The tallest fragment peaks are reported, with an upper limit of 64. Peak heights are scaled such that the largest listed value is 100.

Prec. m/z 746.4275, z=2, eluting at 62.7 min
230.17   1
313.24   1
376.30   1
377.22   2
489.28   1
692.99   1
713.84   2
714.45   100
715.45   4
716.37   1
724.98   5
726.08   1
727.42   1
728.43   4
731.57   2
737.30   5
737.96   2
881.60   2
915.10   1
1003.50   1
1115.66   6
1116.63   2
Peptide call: (+229.16)-M(+15.99)PTGEIEIK(+229.16) (prob. 99%)
Modified residues: a TMT 6/10/11-plex tag on the N-terminus, oxidation on M1 and a TMT 6/10/11-plex tag on K9; Calculated monoisotopic mass: 1490.8420 Da; Mass error: -1.0 ppm; Share of listed intensity explained: 82%; Backbone bonds with an ion: 4 of 8; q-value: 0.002; Precursor neutral mass: 1490.840 Da
Identified fragments: y1 (376.30), y4 (731.57), y8 (1115.66), b1 (377.22), b7 (1003.50), y4-NH3 (714.45), parent-H2O²⁺ (737.30), y4-NH3 M+1 (715.45)

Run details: organism=Homo sapiens. The sample: fraction: 18. Peptides were produced with trypsin as the protease. Acquisition: CID on Orbitrap Fusion Lumos. Low-resolution MS/MS; allow 0.5 m/z on fragment masses.